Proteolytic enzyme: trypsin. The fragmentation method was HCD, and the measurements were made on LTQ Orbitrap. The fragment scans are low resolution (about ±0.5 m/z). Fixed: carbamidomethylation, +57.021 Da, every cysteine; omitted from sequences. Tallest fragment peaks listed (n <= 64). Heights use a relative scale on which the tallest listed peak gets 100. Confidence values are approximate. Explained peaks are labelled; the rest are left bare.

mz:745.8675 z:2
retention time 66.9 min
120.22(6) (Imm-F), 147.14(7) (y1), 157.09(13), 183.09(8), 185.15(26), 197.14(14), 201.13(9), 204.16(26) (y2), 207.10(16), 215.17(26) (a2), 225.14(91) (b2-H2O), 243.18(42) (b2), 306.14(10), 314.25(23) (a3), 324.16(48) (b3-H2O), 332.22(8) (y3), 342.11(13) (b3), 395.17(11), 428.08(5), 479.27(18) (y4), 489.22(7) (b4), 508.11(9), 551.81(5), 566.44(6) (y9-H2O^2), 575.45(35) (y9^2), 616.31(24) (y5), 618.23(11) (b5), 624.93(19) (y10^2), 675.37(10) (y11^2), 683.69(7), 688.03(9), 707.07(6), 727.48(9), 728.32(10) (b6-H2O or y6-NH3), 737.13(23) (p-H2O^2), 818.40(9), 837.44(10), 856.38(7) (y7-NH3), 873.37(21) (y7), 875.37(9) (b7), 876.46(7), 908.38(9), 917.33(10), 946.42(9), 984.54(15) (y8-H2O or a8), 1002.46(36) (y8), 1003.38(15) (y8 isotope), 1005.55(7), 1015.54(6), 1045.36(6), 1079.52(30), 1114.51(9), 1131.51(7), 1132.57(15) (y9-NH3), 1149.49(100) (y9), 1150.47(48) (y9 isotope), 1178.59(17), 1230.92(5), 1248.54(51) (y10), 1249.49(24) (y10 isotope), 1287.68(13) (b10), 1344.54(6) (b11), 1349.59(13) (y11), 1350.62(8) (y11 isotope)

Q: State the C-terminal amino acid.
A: Lysine, symbol K.

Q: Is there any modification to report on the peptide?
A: Yes. Modification entry: acetylation on the N-terminus.

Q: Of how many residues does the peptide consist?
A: A total of 12 residues.

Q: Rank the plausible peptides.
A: (ac)-VTVFEQEHFQGK
Confidence in the match: 85%
Also possible: anything else [15%]

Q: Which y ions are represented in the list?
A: y1, y2, y3, y4, y5, y7, y8, y9, y10 and y11.

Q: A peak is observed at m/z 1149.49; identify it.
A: m/z 1149.49 represents y9, namely the last 9 residues (FEQEHFQGK), charge 1+.